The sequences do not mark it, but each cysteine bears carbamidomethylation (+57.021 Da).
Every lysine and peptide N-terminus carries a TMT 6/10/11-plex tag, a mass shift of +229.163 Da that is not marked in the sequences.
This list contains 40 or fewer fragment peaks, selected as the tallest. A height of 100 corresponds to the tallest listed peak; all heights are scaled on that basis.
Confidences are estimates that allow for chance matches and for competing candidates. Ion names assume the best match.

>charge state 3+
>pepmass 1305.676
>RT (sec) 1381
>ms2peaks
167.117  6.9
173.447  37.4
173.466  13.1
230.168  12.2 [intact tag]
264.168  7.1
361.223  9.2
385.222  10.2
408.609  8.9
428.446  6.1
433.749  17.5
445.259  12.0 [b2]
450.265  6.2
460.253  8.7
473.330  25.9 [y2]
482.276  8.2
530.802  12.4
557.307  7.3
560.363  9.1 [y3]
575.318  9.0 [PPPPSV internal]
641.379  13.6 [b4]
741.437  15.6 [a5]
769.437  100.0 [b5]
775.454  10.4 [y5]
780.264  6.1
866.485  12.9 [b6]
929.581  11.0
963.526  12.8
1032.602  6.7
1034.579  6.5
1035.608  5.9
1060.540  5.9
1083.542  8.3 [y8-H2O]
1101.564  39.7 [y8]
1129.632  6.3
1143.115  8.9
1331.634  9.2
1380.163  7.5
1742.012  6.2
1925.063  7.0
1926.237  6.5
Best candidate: TNPVQPPPPPPPPSVPSTEAPVTANDPNDSQSPK
Chance of being right: 60%

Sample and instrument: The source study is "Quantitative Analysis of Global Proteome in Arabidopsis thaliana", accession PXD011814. Sample: Arabidopsis thaliana. Sample details: material: seedling. Digestion protease: trypsin. Mass spectrometer: Q Exactive. Fragmentation method: HCD.